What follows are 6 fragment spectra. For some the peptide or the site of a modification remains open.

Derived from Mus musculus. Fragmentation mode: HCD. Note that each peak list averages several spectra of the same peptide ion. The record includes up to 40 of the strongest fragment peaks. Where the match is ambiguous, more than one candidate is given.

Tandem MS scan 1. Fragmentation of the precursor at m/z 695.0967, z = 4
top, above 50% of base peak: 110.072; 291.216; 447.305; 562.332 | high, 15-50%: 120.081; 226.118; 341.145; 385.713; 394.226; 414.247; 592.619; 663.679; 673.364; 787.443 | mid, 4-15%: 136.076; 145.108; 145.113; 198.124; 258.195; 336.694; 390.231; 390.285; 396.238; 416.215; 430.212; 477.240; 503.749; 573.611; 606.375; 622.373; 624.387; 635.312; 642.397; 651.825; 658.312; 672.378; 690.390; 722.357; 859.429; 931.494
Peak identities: 110.07 is imm(H), 120.08 is imm(F), 145.11 is whole tag, 198.12 is internal PQ-CO, 226.12 is internal PQ, 258.20 is b1, 291.22 is y1, 336.69 is y5-H2O^2+, 341.15 is internal PQD, 385.71 is y6-NH3^2+, 390.29 is y2, 394.23 is y6^2+, 414.25 is b3-H3PO4, 430.21 is b6^2+, 447.31 is y3, 503.75 is b7^2+, 562.33 is y4, 573.61 is b13^3+, 592.62 is b14^3+, 624.39 is b5-H3PO4, 635.31 is b16^3+, 651.83 is b10-H2O^2+, 672.38 is y5-H2O, 673.36 is y5-NH3, 690.39 is y5, 722.36 is b5, 787.44 is y6, 859.43 is b6, 931.49 is y8
Rank 1: [iTRAQ4plex]-LSS[Phospho]PLHFVNTHFNGAGSPQDGVK[iTRAQ4plex] 0.80; alternatively [iTRAQ4plex]-LS[Phospho]SPLHFVNTHFNGAGSPQDGVK[iTRAQ4plex] 0.20
These differ only in where the modification sits.

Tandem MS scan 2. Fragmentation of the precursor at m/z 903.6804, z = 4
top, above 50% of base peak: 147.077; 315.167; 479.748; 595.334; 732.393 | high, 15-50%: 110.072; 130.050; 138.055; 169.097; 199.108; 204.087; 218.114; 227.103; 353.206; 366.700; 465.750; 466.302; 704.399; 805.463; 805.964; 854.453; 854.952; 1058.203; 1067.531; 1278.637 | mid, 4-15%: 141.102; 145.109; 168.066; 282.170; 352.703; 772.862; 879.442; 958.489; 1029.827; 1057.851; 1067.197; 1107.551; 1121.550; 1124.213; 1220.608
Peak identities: 110.07 is imm(H), 130.05 is y1-NH3, 141.10 is internal PA-CO, 145.11 is whole tag, 147.08 is y1, 169.10 is internal PA, 199.11 is internal PE-CO, 218.11 is y2, 227.10 is internal PE, 282.17 is b1, 315.17 is y3, 353.21 is b2, 366.70 is b5^2+, 479.75 is b7^2+, 595.33 is b4, 704.40 is a5, 732.39 is b5, 958.49 is b7, 1278.64 is y24-H3PO4^2+
Rank 1: [iTRAQ4plex]-HALEHPEPESEQNGLERPGSGRET[Phospho]PQPIPAQ 0.55; alternatively [iTRAQ4plex]-HALEHPEPES[Phospho]EQNGLERPGSGRETPQPIPAQ 0.20; alternatively [iTRAQ4plex]-HALEHPEPESEQNGLERPGS[Phospho]GRETPQPIPAQ 0.15
These differ only in where the modification sits.

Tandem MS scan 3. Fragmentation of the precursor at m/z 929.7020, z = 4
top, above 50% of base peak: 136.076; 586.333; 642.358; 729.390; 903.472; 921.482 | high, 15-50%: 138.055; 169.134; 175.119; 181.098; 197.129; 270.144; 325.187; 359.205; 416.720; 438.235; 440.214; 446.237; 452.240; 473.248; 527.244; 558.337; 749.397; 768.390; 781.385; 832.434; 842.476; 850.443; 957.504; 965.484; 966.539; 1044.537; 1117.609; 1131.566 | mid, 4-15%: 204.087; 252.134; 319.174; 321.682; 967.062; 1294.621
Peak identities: 136.08 is imm(Y), 169.13 is internal PV-CO, 175.12 is y1, 197.13 is internal PV, 252.13 is internal TAP-H2O, 270.14 is internal TAP, 319.17 is b2, 321.68 is y6^2+, 325.19 is internal PVQ, 359.21 is y3, 440.21 is internal PVQD, 446.24 is y4, 473.25 is b4, 527.24 is internal PVQDS, 558.34 is a5, 586.33 is b5, 642.36 is y6, 729.39 is y7, 749.40 is b6, 781.39 is y15-H3PO4^2+, 832.43 is b7-H2O, 842.48 is y8, 850.44 is b7, 903.47 is b8-H2O, 921.48 is b8, 957.50 is y9, 965.48 is y19-H3PO4^2+, 1044.54 is y10, 1117.61 is b10, 1131.57 is y11, 1294.62 is y12
Rank 1: [iTRAQ4plex]-SSPGLYTAPVQDSLQPTAVS[Phospho]PTYSSDISPVSPSR 0.85; alternatively [iTRAQ4plex]-SSPGLYTAPVQDSLQPTAVSPT[Phospho]YSSDISPVSPSR 0.10
These differ only in where the modification sits.
Calculated mass: 3714.7788 Da

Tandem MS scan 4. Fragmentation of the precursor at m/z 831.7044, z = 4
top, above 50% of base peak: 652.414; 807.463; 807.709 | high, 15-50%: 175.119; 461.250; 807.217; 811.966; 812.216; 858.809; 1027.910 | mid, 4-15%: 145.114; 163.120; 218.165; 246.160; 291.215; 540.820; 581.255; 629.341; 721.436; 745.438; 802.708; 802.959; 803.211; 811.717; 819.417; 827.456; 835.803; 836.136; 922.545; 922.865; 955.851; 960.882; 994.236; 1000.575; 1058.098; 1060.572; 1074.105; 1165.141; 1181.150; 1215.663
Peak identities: 175.12 is y1, 218.17 is a1, 246.16 is b1, 461.25 is b4, 540.82 is b10^2+, 629.34 is b6, 652.41 is y6, 721.44 is y7-H3PO4, 745.44 is b15^2+, 807.22 is p-H3PO4^4+, 807.46 is b8-H2O, 819.42 is y7, 827.46 is p-NH3^4+, 835.80 is b25^3+, 836.14 is b25^3+ 13C, 922.55 is b19-H2O^2+
Rank 1: [iTRAQ4plex]-TTGGPAPVVRPAIAGVATTTSLRADS[Phospho]PPAVIR 0.90
Calculated mass: 3322.7884 Da

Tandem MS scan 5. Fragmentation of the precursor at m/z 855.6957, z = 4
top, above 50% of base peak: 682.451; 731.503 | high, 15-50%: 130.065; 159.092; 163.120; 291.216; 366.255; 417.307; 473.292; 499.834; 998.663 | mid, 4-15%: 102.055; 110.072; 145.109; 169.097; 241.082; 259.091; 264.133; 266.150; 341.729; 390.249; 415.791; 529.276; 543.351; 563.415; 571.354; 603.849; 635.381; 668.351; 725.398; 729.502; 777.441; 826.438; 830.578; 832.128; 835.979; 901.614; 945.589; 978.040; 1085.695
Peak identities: 145.11 is whole tag, 159.09 is imm(W), 169.10 is internal PA, 266.15 is internal PPA, 291.22 is y1, 341.73 is b4^2+, 366.26 is y4^2+, 415.79 is y5^2+, 417.31 is b1, 473.29 is b7-H3PO4^2+, 499.83 is y7^2+, 543.35 is y8^2+, 563.42 is y2, 571.35 is b9-H3PO4^2+, 635.38 is b10-H3PO4^2+, 682.45 is b4, 731.50 is y4, 830.58 is y5, 835.98 is y13^2+, 901.61 is y6, 978.04 is y16-H3PO4^2+, 998.66 is y7, 1085.70 is y8
Rank 1: [iTRAQ4plex]-K[iTRAQ4plex]PPAPPS[Phospho]PVQSQS[Phospho]PSTNWSPAVPAK[iTRAQ4plex]K[iTRAQ4plex] 0.85; alternatively [iTRAQ4plex]-K[iTRAQ4plex]PPAPPS[Phospho]PVQS[Phospho]QSPSTNWSPAVPAK[iTRAQ4plex]K[iTRAQ4plex] 0.10
These differ only in where the modification sits.
Calculated mass: 3418.7539 Da

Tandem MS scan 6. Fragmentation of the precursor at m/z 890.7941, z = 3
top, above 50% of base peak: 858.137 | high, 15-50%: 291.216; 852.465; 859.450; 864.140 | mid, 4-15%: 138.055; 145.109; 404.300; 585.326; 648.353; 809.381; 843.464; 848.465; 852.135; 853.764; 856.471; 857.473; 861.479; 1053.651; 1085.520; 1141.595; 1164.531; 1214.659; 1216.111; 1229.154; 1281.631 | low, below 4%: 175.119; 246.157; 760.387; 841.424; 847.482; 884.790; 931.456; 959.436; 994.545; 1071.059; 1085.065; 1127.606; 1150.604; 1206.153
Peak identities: 145.11 is whole tag, 291.22 is y1, 404.30 is y2, 585.33 is b4-H3PO4, 760.39 is b12-H3PO4^2+, 856.47 is y15^2+, 858.14 is p-H3PO4^3+, 861.48 is b6-H3PO4, 884.79 is p-H2O^3+, 931.46 is b16-H3PO4^2+, 994.55 is y17^2+, 1053.65 is y9, 1085.07 is b19-H3PO4^2+, 1141.60 is b20-H3PO4^2+
Rank 1: [iTRAQ4plex]-RSQS[Phospho]YIPTSGC[Carbamidomethyl]RPSTGPPLIK[iTRAQ4plex] 0.55; alternatively [iTRAQ4plex]-RS[Phospho]QSYIPTSGC[Carbamidomethyl]RPSTGPPLIK[iTRAQ4plex] 0.35
These differ only in where the modification sits.